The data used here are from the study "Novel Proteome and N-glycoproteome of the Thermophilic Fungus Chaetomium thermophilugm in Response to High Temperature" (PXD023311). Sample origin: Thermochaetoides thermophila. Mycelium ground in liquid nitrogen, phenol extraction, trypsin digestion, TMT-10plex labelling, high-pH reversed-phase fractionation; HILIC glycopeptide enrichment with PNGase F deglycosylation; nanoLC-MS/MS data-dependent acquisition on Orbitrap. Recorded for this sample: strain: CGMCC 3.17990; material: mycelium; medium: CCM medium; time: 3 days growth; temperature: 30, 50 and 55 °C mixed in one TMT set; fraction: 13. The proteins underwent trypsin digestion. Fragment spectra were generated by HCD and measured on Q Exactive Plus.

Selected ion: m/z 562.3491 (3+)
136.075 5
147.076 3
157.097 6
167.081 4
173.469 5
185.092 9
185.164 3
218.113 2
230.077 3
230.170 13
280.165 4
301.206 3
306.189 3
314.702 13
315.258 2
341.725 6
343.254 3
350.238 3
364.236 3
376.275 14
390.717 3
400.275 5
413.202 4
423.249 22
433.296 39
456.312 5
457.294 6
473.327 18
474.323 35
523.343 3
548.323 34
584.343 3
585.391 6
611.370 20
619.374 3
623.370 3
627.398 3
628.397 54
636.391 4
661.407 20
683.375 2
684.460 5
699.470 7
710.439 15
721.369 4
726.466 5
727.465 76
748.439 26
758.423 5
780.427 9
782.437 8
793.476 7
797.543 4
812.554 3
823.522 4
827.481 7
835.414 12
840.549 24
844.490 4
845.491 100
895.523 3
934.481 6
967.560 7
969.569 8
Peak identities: 376.275 [y1], 433.296 [y2], 748.439 [y5], 845.491 [y6], 423.249 [y6(2+)], 343.254 [b1], 628.397 [b3], 314.702 [b3(2+)], 727.465 [b4], 364.236 [b4(2+)], 840.549 [b5], 827.481 [y6-H2O], 611.370 [b3-NH3], 306.189 [b3-NH3(2+)], 710.439 [b4-NH3], 823.522 [b5-NH3], 315.258 [a1], 699.470 [a4], 812.554 [a5], 413.202 [int(PDVT)], 230.170 [whole tag]
Ranking:
#1 (tmt)-LQ(deam)RVLPDVTGK(tmt) - moderate, 70%
#2 (tmt)-LQ(deam)RVLDPVTGK(tmt) - very low, 5%
These differ by one swap of neighbours.